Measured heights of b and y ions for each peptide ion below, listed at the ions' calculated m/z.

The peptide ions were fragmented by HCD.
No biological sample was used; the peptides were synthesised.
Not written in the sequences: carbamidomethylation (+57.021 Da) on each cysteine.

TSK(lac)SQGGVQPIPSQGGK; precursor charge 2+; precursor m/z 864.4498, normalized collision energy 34
(147.11, 4%) y(1)
(189.09, 1%) b(2)
(204.13, 2%) y(2)
(261.16, 10%) y(3)
(389.20, 5%) b(3)
(389.21, 5%) y(4)
(473.24, 1%) b(9)++
(476.25, 8%) y(5)
(573.30, 100%) y(6)
(604.29, 1%) b(5)
(661.32, 1%) b(6)
(686.38, 3%) y(7)
(718.34, 4%) b(7)
(783.44, 30%) y(8)
(817.41, 2%) b(8)
(911.49, 3%) y(9)
(945.46, 1%) b(9)
(1010.56, 2%) y(10)
(1067.58, 4%) y(11)
(1124.61, 10%) y(12)
(1155.60, 1%) b(11)
(1252.65, 2%) b(12)
(1252.66, 2%) y(13)
(1339.69, 6%) b(13)
(1339.70, 6%) y(14)

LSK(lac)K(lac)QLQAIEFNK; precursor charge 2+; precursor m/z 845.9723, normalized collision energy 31
(147.11, 58%) y(1)
(201.12, 14%) b(2)
(261.16, 84%) y(2)
(401.24, 63%) b(3)
(408.22, 71%) y(3)
(537.27, 100%) y(4)
(601.36, 22%) b(4)
(645.86, 21%) y(10)++
(650.35, 34%) y(5)
(721.39, 37%) y(6)
(729.41, 40%) b(5)
(745.91, 9%) y(11)++
(842.50, 13%) b(6)
(849.45, 37%) y(7)
(962.53, 44%) y(8)
(1041.59, 6%) b(8)
(1090.59, 44%) y(9)
(1290.71, 33%) y(10)
(1490.82, 2%) y(11)

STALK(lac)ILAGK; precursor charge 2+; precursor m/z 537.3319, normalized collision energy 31
(147.11, 32%) y(1)
(189.09, 67%) b(2)
(204.13, 73%) y(2)
(260.12, 44%) b(3)
(275.17, 76%) y(3)
(351.23, 6%) y(6)++
(373.21, 13%) b(4)
(388.26, 63%) y(4)
(407.77, 19%) y(7)++
(443.29, 12%) y(8)++
(493.82, 1%) y(9)++
(501.34, 61%) y(5)
(573.32, 7%) b(5)
(686.41, 7%) b(6)
(701.46, 100%) y(6)
(799.49, 1%) b(7)
(814.54, 63%) y(7)
(870.53, 4%) b(8)
(885.58, 88%) y(8)
(986.62, 2%) y(9)

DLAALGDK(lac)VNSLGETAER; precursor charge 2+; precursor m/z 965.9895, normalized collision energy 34
(175.12, 100%) y(1)
(229.12, 62%) b(2)
(300.16, 92%) b(3)
(371.19, 70%) b(4)
(476.25, 20%) y(4)
(662.31, 42%) y(6)
(862.43, 24%) y(8)
(976.47, 66%) y(9)
(1075.54, 33%) y(10)
(1275.65, 20%) y(11)
(1447.70, 34%) y(13)

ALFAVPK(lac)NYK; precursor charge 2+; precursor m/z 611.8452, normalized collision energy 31
(147.11, 6%) y(1)
(185.13, 30%) b(2)
(332.20, 31%) b(3)
(361.20, 6%) y(5)++
(400.24, 1%) b(7)++
(403.23, 18%) b(4)
(410.73, 6%) y(6)++
(424.22, 16%) y(3)
(502.30, 1%) b(5)
(519.78, 1%) y(8)++
(624.34, 6%) y(4)
(721.39, 100%) y(5)
(820.46, 18%) y(6)
(891.49, 16%) y(7)
(1038.56, 16%) y(8)